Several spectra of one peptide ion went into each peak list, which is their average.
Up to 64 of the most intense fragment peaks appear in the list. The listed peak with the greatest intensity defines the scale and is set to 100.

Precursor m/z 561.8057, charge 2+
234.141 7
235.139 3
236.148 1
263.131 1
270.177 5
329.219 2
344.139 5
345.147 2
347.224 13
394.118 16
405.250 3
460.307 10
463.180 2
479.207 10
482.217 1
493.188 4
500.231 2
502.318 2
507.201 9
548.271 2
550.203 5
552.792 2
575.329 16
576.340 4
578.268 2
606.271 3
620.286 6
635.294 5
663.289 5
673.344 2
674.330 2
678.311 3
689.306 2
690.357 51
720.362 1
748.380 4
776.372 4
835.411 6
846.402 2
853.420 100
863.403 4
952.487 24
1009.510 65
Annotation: {"y2": 234.141, "internal VY-CO": 235.139, "internal VY": 263.131, "b3": 270.177, "y3-H2O": 329.219, "internal DDI": 344.139, "internal DDI isotope": 345.147, "y3": 347.224, "internal YDD": 394.118, "y4": 460.307, "internal VYDD": 493.188, "internal YDDI": 507.201, "parent-H2O²⁺": 552.792, "y5": 575.329, "y5 isotope": 576.340, "a6": 635.294, "b6": 663.289, "y6": 690.357, "a7": 748.380, "b7": 776.372, "y7-H2O": 835.411, "y7": 853.420, "y8": 952.487, "y9": 1009.510}
Peptide call: LGVYDDILSK
Reliability: almost certain, 99%
Competing matches: none
Modifications: none; Stretches of unproven order: S9-K10

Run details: Species of origin: Zea mays. Peptides were fragmented with CID.